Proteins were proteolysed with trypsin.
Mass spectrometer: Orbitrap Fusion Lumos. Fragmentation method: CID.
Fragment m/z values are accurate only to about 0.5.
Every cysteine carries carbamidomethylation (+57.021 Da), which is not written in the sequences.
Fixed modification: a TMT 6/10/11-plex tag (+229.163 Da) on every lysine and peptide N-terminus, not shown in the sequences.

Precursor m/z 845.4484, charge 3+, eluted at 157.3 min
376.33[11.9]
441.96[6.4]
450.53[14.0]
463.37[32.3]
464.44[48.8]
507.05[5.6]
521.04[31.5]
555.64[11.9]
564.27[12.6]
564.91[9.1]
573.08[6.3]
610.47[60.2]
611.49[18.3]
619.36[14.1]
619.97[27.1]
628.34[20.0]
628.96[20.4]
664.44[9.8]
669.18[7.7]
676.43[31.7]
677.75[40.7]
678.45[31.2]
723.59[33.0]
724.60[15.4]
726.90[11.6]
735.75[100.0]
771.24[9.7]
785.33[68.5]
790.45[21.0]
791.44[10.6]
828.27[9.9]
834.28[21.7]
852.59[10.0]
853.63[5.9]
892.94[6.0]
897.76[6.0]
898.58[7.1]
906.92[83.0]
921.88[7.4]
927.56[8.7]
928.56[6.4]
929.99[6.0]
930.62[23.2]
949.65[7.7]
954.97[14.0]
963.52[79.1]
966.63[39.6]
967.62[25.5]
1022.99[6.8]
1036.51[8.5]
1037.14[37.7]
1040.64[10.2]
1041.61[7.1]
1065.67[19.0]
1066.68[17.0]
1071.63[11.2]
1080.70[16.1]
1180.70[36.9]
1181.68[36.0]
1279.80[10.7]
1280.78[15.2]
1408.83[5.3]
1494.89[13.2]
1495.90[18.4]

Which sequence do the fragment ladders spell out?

The neutral mass of the precursor (m/z 845.4484, 3+) is 2533.323 Da.

y-ion series, C-terminus onward, starting at 19.018 (water plus a proton):
y1 376.33: +357.31 = K(+229.16)
y2 463.37: +87.04 = S
y3 610.47: +147.10 = F
y4 723.59: +113.12 = L/I
y5 852.59: +129.00 = E
y6 966.63: +114.04 = N
y7 1065.67: +99.04 = V
y8 1180.70: +115.03 = D
y9 1279.80: +99.10 = V
y11 1494.89: +215.09 = maybe N + T, or Q + S; order not shown
Beyond the last y ion, up to the whole peptide (MH+): 1039.44 = an open gap

b ladder as read from the N-terminus, with a proton (1.007) as the base:
b ion 676.43: +675.42 = an open gap
b ion 790.45: +114.02 = N
b ion 927.56: +137.11 = H
b ion 1040.64: +113.08 = L/I

These singly charged ions give only part of the sequence: <gap 675.42>NHL<gap 215.09>VDVNELFSK. Leu and Ile weigh the same, so both are written L.

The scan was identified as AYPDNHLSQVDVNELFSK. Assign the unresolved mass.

[TMT6plex]-AYPD accounts for the 675.42 gap (calc. 675.343).
SQ accounts for the 215.09 gap (calc. 215.091).
Calculated mass 2533.322 Da; observed 2533.323 Da.

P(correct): 99%
What each peak is:
376.33	y1
463.37	y2
464.44	b2 or b6++
521.04	b7++
564.27	b8++
610.47	y3
611.49	y3 iso1
619.36	b9-H2O++
628.34	b9++
676.43	b4
677.75	b10++
723.59	y4
724.60	y4 iso1
735.75	b11++
785.33	b12++
790.45	b5
791.44	b5 iso1
852.59	y5
853.63	y5 iso1
906.92	b14++
927.56	b6
928.56	b6 iso1
929.99	y14++
949.65	y6-NH3
966.63	y6
967.62	y6 iso1
1036.51	b16++ or y16++
1040.64	b7
1041.61	b7 iso1
1065.67	y7
1180.70	y8
1279.80	y9
1494.89	y11